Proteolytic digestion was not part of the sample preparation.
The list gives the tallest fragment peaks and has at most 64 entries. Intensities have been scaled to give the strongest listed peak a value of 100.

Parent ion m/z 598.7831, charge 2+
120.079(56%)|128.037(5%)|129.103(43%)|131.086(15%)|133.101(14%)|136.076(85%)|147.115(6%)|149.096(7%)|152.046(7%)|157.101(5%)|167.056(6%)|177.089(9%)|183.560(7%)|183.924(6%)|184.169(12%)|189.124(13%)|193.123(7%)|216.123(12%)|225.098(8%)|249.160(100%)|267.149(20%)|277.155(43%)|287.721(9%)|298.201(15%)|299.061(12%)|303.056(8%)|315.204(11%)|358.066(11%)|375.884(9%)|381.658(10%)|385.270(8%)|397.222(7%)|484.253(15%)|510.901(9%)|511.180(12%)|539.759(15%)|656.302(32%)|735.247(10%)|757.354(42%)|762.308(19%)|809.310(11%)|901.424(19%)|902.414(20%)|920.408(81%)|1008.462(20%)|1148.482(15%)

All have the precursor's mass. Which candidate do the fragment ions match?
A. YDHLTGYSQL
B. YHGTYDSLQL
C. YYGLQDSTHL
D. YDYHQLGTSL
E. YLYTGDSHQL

E, namely YLYTGDSHQL.

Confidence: almost certain
Fragment annotation:
136.076	imm Y
225.098	internal SH
249.160	a2
277.155	b2
397.222	y3
484.253	y4
656.302	y6
757.354	y7
902.414	y8-H2O
920.408	y8